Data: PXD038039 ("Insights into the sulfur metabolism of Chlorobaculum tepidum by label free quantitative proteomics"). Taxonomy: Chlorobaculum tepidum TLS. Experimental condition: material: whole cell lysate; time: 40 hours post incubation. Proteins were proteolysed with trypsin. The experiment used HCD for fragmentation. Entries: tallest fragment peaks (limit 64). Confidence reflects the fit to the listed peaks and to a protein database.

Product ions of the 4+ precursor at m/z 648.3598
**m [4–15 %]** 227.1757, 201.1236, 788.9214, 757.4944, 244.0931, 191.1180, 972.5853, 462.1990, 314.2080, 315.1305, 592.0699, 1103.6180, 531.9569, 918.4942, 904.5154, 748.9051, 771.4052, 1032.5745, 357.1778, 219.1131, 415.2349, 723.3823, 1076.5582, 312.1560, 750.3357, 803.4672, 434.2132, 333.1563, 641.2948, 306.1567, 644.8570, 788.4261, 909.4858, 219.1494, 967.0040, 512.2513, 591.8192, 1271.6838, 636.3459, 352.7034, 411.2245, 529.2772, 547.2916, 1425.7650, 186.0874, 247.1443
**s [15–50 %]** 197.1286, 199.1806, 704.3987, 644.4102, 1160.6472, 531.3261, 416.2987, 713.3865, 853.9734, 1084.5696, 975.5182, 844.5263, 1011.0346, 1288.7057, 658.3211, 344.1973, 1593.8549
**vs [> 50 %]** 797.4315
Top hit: LLPVFANELPAHQGMQSLIDKIR
Estimated confidence: very strong
Other candidates: n/a
Molecular formula: C117H192N32O32S
Theoretical neutral mass: 2589.4101 Da
Error: -0.0 ppm
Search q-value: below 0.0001
Source protein: Sulfur oxidation protein SoxB (soxB, Q8KDM5)
Residues: 392-414
Species: Chlorobaculum tepidum
Observed mass: 2589.410 Da
Explained peaks: y14(2+) at 797.4315, int(PV) at 197.1286, a2 at 199.1806, y5 at 644.4102, y10 at 1160.6472, y4 at 531.3261, y3 at 416.2987, y12(2+) at 713.3865, y15(2+) at 853.9734, y19(2+) at 1084.5696, y17(2+) at 975.5182, y7 at 844.5263, y18(2+) at 1011.0346, y11 at 1288.7057, int(PVFANE) at 658.3211, int(PVF) at 344.1973, y14 at 1593.8549, b2 at 227.1757, int(SL) at 201.1236, y14-17(2+) at 788.9214, y6 at 757.4944, int(NE) at 244.0931, int(FA-28) at 191.1180, y8 at 972.5853, int(FANE) at 462.1990, int(SLI) at 314.2080, int(ANE) at 315.1305, y21(4+) M+1 at 592.0699, y9 at 1103.6180, y14(3+) at 531.9569, y16(2+) at 918.4942, y13(2+) at 748.9051, int(NEL) at 357.1778, int(FA) at 219.1131, int(PVFA) at 415.2349, y19(3+) at 723.3823, int(PAHQ) at 434.2132, int(FAN) at 333.1563, int(PAH) at 306.1567, y11(2+) at 644.8570, y14-18(2+) at 788.4261, y16-18(2+) at 909.4858, int(VF-28) at 219.1494, y17-17(2+) at 967.0040, y21(4+) at 591.8192, y11-17 at 1271.6838, y11-17(2+) at 636.3459, int(ELPA) at 411.2245, int(PVFAN) at 529.2772, y12 at 1425.7650, int(AN) at 186.0874, int(VF) at 247.1443